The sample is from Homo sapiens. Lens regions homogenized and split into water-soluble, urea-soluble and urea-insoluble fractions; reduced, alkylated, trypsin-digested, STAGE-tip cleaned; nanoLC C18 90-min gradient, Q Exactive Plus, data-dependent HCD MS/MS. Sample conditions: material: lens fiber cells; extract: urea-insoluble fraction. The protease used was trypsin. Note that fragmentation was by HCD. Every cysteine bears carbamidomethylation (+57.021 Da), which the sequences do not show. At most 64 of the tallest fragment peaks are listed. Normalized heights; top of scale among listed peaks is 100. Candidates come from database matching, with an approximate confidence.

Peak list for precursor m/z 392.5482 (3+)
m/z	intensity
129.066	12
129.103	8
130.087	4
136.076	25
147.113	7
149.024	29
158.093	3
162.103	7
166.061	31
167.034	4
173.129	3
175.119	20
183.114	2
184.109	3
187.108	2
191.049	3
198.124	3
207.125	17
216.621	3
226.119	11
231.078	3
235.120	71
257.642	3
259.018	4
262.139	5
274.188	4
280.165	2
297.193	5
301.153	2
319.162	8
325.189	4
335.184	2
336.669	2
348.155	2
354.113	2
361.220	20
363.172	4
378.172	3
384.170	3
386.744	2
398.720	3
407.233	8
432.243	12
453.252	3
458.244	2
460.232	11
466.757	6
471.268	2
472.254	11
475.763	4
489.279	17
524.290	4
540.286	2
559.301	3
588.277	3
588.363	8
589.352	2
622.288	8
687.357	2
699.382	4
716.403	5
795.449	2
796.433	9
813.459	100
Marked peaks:
175.119,y1+
274.188,y2+
361.220,y3+
489.279,y4+
716.403,y6+
813.459,y7+
407.233,y7++
475.763,y8++
524.290,y9++
129.066,b2+
226.119,b3+
460.232,b5+
687.357,b7+
158.093,y1-NH3+
471.268,y4-H2O+
472.254,y4-NH3+
699.382,y6-NH3+
795.449,y7-H2O+
796.433,y7-NH3+
398.720,y7-NH3++
466.757,y8-H2O++
198.124,a3+
187.108,int SV
207.125,int PH-CO
235.120,int PH
325.189,int PQV
559.301,int PHPQV
Putative peptide: GAPHPQVQSVR (secure)
Modifications: none; Formula: C50H82N18O15; Precursor mass error: +1.8 ppm; Cleavages seen: 8 of 10; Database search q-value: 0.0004; From protein: Beta-crystallin B2 (CRYBB2, P43320); Protein positions: 178-188; Organism: Homo sapiens; Precursor neutral mass: 1174.623 Da; Specificity: one end was not made by the enzyme